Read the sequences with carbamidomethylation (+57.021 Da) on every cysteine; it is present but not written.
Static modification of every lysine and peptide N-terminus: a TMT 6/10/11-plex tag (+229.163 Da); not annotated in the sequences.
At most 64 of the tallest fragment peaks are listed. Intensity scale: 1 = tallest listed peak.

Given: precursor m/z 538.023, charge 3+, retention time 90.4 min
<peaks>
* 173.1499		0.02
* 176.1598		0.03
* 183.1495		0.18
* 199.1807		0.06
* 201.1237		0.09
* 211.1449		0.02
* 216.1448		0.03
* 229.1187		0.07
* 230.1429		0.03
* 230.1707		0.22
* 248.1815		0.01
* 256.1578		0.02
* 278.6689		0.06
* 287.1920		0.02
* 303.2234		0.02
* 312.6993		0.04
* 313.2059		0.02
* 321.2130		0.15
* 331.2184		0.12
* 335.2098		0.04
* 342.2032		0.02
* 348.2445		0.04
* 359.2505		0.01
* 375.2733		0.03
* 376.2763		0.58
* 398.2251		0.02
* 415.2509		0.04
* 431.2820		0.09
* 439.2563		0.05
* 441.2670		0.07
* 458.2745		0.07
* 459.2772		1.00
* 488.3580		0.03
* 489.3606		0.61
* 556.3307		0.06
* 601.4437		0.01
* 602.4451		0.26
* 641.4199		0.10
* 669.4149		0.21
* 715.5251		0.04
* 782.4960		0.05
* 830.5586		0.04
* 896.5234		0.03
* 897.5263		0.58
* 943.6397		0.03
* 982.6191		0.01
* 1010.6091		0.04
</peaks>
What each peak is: y(1) +K (376.2763), y(2) +L (489.3606), y(3) +L (602.4451), y(4) +I (715.5251), y(5) +D (830.5586), y(6) +L (943.6397), y(9)^2 +QPI (641.4199), b(1) +T (331.2184), b(2) +Q (459.2772), b(3) +P (556.3307), b(4) +I (669.4149), b(5) +L (782.4960), b(6) +D (897.5263), b(7) +I (1010.6091), y(1)-NH3 (359.2505), b(2)-H2O (441.2670), a(1) (303.2234), a(2) (431.2820), a(7) (982.6191), internal PI-CO (183.1495), internal LD-CO (201.1237), internal PI (211.1449), internal LD (229.1187), internal ILD (342.2032), internal PILD (439.2563), cleaved tag (230.1707)
Suggested sequence: TQPILDILLK
Confidence: near certain, 99%
Mods: only the fixed ones | Chemical formula: C70[13C]8H136N14[15N]2O19 | Monoisotopic mass: 1611.0377 Da | Source protein: Calcium-binding protein 39 (Cab39, Q06138) | Observed mass: 1611.047 Da | Order taken from the database: none

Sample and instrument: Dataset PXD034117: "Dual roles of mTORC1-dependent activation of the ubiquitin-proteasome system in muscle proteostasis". The sample under study is from Mus musculus. Experimental condition: material: skeletal muscle. The proteins had been digested by trypsin. The measurements were made on Q Exactive HF.